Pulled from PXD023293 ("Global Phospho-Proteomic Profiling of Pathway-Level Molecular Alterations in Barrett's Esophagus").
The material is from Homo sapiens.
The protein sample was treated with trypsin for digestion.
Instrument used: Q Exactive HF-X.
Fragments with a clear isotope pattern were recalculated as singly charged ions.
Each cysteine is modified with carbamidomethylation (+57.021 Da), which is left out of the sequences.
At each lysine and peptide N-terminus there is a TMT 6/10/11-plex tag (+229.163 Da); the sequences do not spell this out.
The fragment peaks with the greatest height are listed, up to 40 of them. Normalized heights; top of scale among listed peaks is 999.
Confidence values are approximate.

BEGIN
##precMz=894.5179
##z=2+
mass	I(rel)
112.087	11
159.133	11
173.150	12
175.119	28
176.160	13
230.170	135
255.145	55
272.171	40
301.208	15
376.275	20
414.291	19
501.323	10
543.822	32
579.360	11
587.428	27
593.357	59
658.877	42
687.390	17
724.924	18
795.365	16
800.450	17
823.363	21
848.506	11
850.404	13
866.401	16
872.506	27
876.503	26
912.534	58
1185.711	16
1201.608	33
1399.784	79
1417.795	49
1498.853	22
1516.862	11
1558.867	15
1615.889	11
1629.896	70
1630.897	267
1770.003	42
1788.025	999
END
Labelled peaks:
mz,ion
112.087,Imm-R-NH3
175.119,y1
230.170,whole tag
255.145,y2-NH3
272.171,y2
543.822,b5^2+
587.428,b1
593.357,b6^2+
658.877,b7^2+
848.506,a3
876.503,b3
912.534,y8
1185.711,b6
1201.608,y10
1399.784,b8-H2O
1417.795,b8
1498.853,b9-H2O
1516.862,b9
1788.025,precursor
Suggested sequence: KCEPIVMTVPR 99%
Mods: only the fixed ones; Chemical formula: C73[13C]8H140N18[15N]2O20S2; Theoretical neutral mass: 1787.0203 Da; Precursor mass error: +0.5 ppm; Share of listed intensity explained: 72%; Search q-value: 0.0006; Source protein: Coronin-1B (CORO1B, Q9BR76); Neutral mass: 1787.021 Da